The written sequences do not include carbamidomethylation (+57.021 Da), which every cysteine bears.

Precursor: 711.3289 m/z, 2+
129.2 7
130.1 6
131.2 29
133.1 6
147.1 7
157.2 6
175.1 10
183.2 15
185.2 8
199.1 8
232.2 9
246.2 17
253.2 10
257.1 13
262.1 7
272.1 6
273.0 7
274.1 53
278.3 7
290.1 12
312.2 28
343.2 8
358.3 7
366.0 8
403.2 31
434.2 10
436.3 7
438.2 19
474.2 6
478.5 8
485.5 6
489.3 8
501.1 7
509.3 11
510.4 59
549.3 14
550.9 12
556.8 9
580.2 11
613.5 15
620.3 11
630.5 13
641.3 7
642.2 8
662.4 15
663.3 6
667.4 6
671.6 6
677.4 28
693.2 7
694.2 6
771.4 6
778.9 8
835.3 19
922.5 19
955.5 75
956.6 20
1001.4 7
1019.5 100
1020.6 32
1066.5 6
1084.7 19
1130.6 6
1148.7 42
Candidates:
  LCEPSGTGAGIM(ox)GR (0.99)
Mods: oxidation on M12
Formula: C56H96N18O21S2
Monoisotopic mass: 1420.6439 Da
Precursor mass error: -0.4 ppm
Backbone bonds with an ion: 9 of 13
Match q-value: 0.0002
Source protein: Centrosomal protein of 112 kDa (CEP112, Q8N8E3)
Protein positions: 47-60
Taxon: Homo sapiens
Order taken from the database: L1-C2, G6-T7, G10-M12
Ions assigned:
175.1 → y1
232.2 → y2
549.3 → y5
620.3 → y6
677.4 → y7
835.3 → y9
922.5 → y10
1019.5 → y11
510.4 → y11^2
1148.7 → y12
274.1 → b2
403.2 → b3
157.2 → y1-H2O
1130.6 → y12-H2O
257.1 → b2-NH3
246.2 → a2
1020.6 → y11 iso1

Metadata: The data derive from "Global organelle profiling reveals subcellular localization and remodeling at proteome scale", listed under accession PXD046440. Species in the dataset: Homo sapiens and Human coronavirus OC43. Native immunoprecipitation of endogenously tagged proteins from HEK293 cells, on-bead tryptic digestion; reverse-phase nanoLC (EasyNano 1200) coupled to Orbitrap Fusion Lumos. Recorded for this sample: strain: HEK293; material: cells. For digestion, trypsin was used. These are HCD spectra acquired on Orbitrap Fusion Lumos. Fragment masses are of low resolution, good to about 0.5 m/z.